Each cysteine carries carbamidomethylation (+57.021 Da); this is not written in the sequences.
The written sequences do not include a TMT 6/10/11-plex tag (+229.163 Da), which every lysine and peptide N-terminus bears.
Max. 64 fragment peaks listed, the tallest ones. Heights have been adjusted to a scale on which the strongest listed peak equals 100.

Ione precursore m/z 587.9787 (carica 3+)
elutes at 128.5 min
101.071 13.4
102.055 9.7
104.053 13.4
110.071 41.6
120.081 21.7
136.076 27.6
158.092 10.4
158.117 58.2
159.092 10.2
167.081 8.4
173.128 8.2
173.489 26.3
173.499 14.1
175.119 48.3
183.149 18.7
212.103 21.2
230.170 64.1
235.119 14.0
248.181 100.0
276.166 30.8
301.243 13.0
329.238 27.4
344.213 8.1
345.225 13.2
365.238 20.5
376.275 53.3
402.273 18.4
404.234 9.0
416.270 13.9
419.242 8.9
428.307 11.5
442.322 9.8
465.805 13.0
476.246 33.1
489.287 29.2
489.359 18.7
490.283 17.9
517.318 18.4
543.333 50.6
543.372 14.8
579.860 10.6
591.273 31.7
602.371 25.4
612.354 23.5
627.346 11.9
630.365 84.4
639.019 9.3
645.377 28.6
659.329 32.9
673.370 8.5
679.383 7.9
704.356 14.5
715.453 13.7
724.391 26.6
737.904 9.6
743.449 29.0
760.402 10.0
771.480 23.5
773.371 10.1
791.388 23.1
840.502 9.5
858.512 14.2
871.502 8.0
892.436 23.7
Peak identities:
y1 +R: 175.119
y5: 659.329
y6 +N: 773.371
b1 +V: 329.238
b2 +L: 442.322
b3 +T: 543.372
b5 +LD: 771.480
b6 +S: 858.512
y1-NH3: 158.092
b6-H2O: 840.502
a1: 301.243
immonium Q: 101.071
immonium M: 104.053
whole tag: 230.170
Sequence: VLTLDSMNPCVQR 0.99
Mods: only the fixed ones; Calculated mass: 1760.9116 Da; Cleavages seen: 8 of 12; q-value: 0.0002; Precursor neutral mass: 1760.914 Da; Residues whose order the peaks leave open: L4-D5, P9-Q12

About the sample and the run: Source species: Sus scrofa domesticus. Experimental condition: strain: Large White; material: myocardial tissue. Protein digestion was performed with trypsin. Recorded with HCD fragmentation (instrument: Orbitrap Fusion).